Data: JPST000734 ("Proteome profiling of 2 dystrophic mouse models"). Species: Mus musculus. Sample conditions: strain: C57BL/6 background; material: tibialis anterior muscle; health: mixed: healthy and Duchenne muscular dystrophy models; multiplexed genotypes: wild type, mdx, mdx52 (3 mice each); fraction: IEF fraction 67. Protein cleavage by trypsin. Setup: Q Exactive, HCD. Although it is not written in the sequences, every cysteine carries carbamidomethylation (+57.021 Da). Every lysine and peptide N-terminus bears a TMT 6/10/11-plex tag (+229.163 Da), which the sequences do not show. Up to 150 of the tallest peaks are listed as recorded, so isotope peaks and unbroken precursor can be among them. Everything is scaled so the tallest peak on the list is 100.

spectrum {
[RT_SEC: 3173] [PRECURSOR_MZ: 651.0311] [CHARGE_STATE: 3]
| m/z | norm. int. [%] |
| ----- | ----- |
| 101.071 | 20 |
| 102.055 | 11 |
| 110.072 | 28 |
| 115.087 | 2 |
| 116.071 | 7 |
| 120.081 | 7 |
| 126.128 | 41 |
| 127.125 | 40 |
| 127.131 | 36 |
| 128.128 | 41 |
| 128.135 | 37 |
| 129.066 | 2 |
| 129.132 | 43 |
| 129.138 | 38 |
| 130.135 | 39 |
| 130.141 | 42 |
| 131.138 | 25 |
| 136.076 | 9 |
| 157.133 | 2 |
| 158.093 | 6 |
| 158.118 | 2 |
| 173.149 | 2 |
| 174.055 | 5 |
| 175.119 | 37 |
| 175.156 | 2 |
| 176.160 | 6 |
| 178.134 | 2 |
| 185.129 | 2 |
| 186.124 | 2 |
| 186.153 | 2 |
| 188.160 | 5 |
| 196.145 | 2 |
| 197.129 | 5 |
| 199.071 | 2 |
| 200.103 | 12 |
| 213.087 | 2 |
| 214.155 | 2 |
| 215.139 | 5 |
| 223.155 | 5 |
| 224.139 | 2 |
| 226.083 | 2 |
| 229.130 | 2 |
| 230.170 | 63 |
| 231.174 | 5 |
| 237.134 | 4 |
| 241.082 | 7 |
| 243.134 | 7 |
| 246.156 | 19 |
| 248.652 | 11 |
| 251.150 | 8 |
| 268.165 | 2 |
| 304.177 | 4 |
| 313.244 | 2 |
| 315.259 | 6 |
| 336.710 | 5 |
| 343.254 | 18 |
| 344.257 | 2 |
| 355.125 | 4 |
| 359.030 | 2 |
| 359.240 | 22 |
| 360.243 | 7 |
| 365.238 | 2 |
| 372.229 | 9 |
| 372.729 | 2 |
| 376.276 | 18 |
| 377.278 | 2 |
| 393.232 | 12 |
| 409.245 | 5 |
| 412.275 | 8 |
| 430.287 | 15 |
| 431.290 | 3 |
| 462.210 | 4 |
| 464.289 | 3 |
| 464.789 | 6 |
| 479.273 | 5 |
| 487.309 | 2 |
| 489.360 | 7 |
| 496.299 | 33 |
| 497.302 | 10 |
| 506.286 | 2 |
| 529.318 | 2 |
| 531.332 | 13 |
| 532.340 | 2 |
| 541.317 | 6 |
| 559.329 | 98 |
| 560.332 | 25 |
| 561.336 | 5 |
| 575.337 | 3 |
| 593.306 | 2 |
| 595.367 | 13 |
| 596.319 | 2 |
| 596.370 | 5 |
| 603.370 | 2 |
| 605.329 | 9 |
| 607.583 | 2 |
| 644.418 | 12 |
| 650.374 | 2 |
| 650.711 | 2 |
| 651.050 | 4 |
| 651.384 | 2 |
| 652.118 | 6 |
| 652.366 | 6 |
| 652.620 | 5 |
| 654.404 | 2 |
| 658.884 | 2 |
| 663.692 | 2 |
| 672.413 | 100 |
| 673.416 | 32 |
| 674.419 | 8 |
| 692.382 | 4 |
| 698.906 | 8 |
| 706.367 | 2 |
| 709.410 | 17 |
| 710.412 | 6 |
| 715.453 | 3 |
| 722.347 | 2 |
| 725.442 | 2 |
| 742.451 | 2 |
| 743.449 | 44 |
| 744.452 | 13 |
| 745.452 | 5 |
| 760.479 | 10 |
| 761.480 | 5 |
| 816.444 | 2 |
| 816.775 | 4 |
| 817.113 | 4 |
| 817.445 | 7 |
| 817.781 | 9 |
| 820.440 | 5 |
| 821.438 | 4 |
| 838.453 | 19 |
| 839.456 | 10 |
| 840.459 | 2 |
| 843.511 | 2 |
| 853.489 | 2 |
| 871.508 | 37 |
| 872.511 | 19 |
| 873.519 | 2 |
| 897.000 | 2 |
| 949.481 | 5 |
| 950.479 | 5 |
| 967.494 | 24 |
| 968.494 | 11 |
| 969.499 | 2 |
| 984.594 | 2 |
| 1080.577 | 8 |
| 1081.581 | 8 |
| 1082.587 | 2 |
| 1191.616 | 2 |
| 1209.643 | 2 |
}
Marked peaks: 175.119 [y1], 246.156 [y2], 359.240 [y3], 496.299 [y4], 248.652 [y4 2+], 595.367 [y5], 709.410 [y6], 838.453 [y7], 967.494 [y8], 1080.577 [y9], 343.254 [b1], 430.287 [b2], 559.329 [b3], 672.413 [b4], 743.449 [b5], 871.508 [b6], 984.594 [b7], 158.093 [y1-NH3], 229.130 [y2-NH3], 479.273 [y4-NH3], 692.382 [y6-NH3], 820.440 [y7-H2O], 949.481 [y8-H2O], 1191.616 [y10-NH3], 412.275 [b2-H2O], 541.317 [b3-H2O], 654.404 [b4-H2O], 725.442 [b5-H2O], 853.489 [b6-H2O], 315.259 [a1], 531.332 [a3], 644.418 [a4], 715.453 [a5], 843.511 [a6], 157.133 [int(LA-CO)], 185.129 [int(LA)], 200.103 [int(AQ)], 215.139 [int(EL-CO)], 223.155 [int(HL-CO)], 237.134 [int(VH)], 243.134 [int(EL)], 251.150 [int(HL)], 101.071 [immonium Q], 102.055 [immonium E], 110.072 [immonium H], 230.170 [tag ion], 126.128 [tag reporter], 127.125 [tag reporter], 127.131 [tag reporter], 128.128 [tag reporter], 128.135 [tag reporter], 129.132 [tag reporter], 129.138 [tag reporter], 130.135 [tag reporter], 130.141 [tag reporter], 131.138 [tag reporter], 231.174 [tag ion M+1], 344.257 [b1 M+1], 360.243 [y3 M+1], 431.290 [b2 M+1], 497.302 [y4 M+1], 532.340 [a3 M+1], 560.332 [b3 M+1], 561.336 [b3 M+2], 596.370 [y5 M+1], 673.416 [b4 M+1], 674.419 [b4 M+2], 710.412 [y6 M+1], 744.452 [b5 M+1], 745.452 [b5 M+2], 821.438 [y7-H2O M+1], 839.456 [y7 M+1], 840.459 [y7 M+2], 872.511 [b6 M+1], 873.519 [b6 M+2], 950.479 [y8-H2O M+1], 968.494 [y8 M+1], 969.499 [y8 M+2], 1081.581 [y9 M+1], 1082.587 [y9 M+2]
Best match: LSELAQLEENVHLAR, probability 99%
Elemental formula: C82[13C]4H144N23[15N]O27; Precursor mass error: -1.2 ppm; Backbone bonds with an ion: 14 of 14; From protein: Myomesin 2 (Myom2, Q14BI5); Protein positions: 105-119; Specificity: one end was not made by the enzyme; Stretches of unproven order: none